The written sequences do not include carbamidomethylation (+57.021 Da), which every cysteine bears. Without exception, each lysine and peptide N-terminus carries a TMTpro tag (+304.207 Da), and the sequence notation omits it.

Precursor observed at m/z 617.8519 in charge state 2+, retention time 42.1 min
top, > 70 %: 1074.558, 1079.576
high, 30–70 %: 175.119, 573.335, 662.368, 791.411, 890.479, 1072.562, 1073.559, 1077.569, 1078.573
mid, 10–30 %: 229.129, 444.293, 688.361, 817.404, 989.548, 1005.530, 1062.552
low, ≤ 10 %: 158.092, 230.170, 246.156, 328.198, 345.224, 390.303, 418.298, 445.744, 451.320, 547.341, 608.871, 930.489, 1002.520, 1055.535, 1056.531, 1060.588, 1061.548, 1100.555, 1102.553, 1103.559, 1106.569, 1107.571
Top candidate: LEDEVVAR [very high]
Modified residues: only the fixed ones | Elemental formula: C47[13C]7H92N12[15N]2O18 | Monoisotopic mass: 1233.6890 Da | Backbone bonds with an ion: 7 of 7 | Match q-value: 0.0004 | From protein: Chromodomain-helicase-DNA-binding protein 8 (Chd8, Q09XV5) | Position in protein: 2028-2035 | Observed mass: 1233.689 Da
Fragment ions:
* 175.119 = y1 +R
* 246.156 = y2 +A
* 345.224 = y3 +V
* 444.293 = y4 +V
* 573.335 = y5 +E
* 688.361 = y6 +D
* 817.404 = y7 +E
* 418.298 = b1 +L
* 547.341 = b2 +E
* 662.368 = b3 +D
* 791.411 = b4 +E
* 890.479 = b5 +V
* 989.548 = b6 +V
* 1060.588 = b7 +A
* 158.092 = y1-NH3
* 229.129 = y2-NH3
* 328.198 = y3-NH3
* 390.303 = a1

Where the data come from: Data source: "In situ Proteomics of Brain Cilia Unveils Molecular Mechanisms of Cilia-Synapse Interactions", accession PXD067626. Sample organism: Mus musculus. Recorded for this sample: extract: streptavidin-enriched biotinylated proteins; fraction: fraction 1. Cleavage enzyme: trypsin. Fragment ions were generated by HCD.